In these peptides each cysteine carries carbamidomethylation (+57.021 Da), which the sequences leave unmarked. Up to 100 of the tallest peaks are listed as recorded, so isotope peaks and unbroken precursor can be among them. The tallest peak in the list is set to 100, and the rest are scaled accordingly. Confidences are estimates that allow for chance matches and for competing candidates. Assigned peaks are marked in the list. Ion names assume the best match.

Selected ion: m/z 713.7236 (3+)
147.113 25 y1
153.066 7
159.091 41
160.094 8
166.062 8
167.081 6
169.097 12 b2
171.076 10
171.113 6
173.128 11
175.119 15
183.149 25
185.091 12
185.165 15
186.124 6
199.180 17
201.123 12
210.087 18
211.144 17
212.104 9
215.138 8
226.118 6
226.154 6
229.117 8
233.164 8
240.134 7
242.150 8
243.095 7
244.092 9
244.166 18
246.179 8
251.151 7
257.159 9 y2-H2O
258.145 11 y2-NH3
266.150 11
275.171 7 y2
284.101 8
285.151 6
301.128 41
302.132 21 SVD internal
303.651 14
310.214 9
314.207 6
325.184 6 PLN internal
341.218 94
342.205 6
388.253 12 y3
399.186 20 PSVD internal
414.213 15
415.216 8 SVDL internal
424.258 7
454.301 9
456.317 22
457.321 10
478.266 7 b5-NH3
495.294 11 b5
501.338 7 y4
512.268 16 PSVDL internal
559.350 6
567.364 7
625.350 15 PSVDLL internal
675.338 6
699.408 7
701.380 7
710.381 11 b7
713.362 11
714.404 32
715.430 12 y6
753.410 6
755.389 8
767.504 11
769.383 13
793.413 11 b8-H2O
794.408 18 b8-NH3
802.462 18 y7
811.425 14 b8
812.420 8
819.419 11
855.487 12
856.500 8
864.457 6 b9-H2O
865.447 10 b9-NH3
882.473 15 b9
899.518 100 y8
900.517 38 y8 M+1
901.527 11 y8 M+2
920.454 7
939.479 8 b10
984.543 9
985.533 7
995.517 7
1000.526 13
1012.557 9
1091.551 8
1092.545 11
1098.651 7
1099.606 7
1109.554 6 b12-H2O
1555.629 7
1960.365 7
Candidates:
1) APLNVTNTAGTSLPSVDLLQK (confidence 99%)
Mods: none
Molecular formula: C93H159N25O32
Monoisotopic mass: 2138.1583 Da
Error: -4.4 ppm
Cleavages seen: 13 of 20
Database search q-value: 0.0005
Protein match: mRNA-decapping enzyme 1A (DCP1A, Q9NPI6)
Species: Homo sapiens

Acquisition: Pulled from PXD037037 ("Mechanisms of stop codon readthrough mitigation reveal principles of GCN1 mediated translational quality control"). The study's record names Caenorhabditis elegans and Homo sapiens. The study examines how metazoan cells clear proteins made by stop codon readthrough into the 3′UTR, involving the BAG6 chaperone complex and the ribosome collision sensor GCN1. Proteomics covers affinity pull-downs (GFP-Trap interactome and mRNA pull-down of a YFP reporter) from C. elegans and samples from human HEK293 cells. Proteolysis was carried out with trypsin. Mass spectrometer Q Exactive HF, fragmentation HCD.